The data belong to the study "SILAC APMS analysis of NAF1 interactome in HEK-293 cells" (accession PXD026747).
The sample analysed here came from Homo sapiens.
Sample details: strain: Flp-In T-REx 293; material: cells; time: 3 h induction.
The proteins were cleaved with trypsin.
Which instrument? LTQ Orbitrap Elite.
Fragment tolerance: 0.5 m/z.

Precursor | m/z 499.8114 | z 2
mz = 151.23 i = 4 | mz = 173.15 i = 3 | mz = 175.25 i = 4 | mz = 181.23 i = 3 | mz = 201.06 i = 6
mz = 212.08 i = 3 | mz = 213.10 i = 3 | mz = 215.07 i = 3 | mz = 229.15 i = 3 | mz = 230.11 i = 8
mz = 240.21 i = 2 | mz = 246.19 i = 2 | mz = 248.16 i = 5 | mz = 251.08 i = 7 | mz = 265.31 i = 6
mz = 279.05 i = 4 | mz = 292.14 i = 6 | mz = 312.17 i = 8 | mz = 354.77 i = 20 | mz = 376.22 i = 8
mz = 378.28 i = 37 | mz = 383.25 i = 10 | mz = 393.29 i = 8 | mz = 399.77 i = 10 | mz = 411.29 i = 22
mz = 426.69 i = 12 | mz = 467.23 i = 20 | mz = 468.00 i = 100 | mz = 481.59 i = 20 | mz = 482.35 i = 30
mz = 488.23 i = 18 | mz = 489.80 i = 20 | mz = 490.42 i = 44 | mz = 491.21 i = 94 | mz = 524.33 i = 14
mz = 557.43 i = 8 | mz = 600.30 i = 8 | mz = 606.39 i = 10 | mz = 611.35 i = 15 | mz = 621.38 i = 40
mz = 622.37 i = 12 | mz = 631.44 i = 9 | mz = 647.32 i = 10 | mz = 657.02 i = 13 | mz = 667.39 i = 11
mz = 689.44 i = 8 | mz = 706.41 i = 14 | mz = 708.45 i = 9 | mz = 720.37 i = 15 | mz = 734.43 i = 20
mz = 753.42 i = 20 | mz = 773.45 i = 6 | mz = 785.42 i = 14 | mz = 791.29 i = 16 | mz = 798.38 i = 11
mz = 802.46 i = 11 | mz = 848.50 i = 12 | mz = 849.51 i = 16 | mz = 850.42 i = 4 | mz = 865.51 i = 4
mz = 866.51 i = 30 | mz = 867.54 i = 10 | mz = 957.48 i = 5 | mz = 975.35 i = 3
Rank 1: K[Label:2H(4)]LM[Oxidation]LDLNK[Label:2H(4)]
ID confidence: 0.99
Alternatives: none close
Modified residues: a SILAC label on K1, oxidation on M3 and a SILAC label on K8 | Elemental formula: C43H71[2H]8N11O13S | Mass error: +0.1 ppm | Matched intensity: 38% | Protein match: Trifunctional enzyme subunit beta, mitochondrial (HADHB, P55084) | Residues: 181-188 | Taxon: Homo sapiens | Order not shown by the fragments: L4-D5
Interpreted peaks:
| m/z | ion |
|---|---|
| 491.21 | precursor-H2O(2+) |
| 621.38 | b5 |
| 378.28 | y3 |
| 866.51 | y7 |
| 753.42 | y6 |
| 734.43 | b6 |
| 849.51 | y7-NH3 |
| 706.41 | a6 |
| 848.50 | b7 |
| 622.37 | b5+i |
| 606.39 | y5 |
| 867.54 | y7+i |
| 393.29 | b3 |
| 376.22 | b3-NH3 |
| 265.31 | y2 |
| 248.16 | y2-NH3 |
| 850.42 | y7-NH3+i |
| 151.23 | y1 |
| 229.15 | b2-NH3 |
| 246.19 | b2 |